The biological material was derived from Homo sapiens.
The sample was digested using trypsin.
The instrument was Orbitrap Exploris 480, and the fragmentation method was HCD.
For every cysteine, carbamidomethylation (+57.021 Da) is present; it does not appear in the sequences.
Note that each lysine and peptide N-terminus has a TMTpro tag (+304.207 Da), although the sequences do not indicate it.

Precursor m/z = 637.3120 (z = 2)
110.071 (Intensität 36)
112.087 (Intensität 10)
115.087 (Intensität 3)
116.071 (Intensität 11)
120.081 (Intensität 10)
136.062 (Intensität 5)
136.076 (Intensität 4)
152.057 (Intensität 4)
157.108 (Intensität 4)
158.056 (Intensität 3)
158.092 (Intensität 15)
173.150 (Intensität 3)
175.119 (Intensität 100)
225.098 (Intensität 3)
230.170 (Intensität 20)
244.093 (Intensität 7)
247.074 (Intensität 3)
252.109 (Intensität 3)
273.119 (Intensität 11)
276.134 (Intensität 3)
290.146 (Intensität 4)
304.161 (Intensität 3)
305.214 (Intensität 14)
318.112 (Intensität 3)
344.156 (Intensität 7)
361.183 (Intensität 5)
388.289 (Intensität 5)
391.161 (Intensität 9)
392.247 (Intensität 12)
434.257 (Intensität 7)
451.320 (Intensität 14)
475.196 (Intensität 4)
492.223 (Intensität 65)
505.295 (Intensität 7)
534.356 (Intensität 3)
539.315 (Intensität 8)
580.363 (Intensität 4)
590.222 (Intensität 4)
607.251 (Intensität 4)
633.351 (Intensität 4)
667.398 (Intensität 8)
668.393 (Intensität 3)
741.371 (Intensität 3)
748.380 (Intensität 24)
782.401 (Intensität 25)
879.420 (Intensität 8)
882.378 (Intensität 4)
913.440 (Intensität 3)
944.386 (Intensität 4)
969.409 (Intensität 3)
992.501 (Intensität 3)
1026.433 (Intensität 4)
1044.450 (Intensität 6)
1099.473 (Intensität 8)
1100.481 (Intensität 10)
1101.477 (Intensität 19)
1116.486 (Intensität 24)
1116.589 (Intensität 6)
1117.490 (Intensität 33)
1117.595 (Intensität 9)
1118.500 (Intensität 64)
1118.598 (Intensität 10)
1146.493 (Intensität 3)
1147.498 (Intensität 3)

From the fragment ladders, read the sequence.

A neutral mass of 1272.609 Da follows from the precursor at m/z 637.3120 with charge 2+.

In the y series, reading runs from the C-terminus and begins at water plus a proton (19.018):
y1 175.119: +156.101 = R
y2 290.146: +115.027 = D
y3 361.183: +71.037 = A
y4 492.223: +131.040 = M
y5 607.251: +115.028 = D
y7 882.378: +275.127 = perhaps F + Q (order unknown)
MH+ minus the last y ion: 391.24 = S with the terminal +304.21

Take a proton (1.007) as the start and read the b series from the N-terminus:
b1 392.247: +391.240 = S with the terminal +304.21
b2 539.315: +147.068 = F
b4 782.401: +243.086 = perhaps D + Q, or E + N, or G + W (order unknown)
b5 913.440: +131.039 = M
MH+ less water exceeds the last b ion by 342.17, corresponding to perhaps R + W (order unknown)

Between the cleavages of b 539.315 and y 607.251, by the precursor mass: 128.06 = Q

Result: SFQDMADR, 1272.609 Da (calculated).

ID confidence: 99%
Matched peaks: Imm-R-17 = 112.087, Imm-F = 120.081, y1-18 = 157.108, y1-17 = 158.092, y1 = 175.119, y2-17 = 273.119, y2 = 290.146, cleaved tag = 305.214, internal DMA = 318.112, y3-17 = 344.156, y3 = 361.183, internal FQD = 391.161, b1 = 392.247, y4-17 = 475.196, y4 = 492.223, b2 = 539.315, y5-17 = 590.222, y5 = 607.251, b4 = 782.401, y7 = 882.378, b5 = 913.440
Probable co-eluting peptide: EAQDMLNHSEK/3 at m/z 637.34, with y1 = 451.320, b2 = 505.295, y2 = 580.363, b3 = 633.351, y3 = 667.398, b4 = 748.380, b5 = 879.420, b6 = 992.501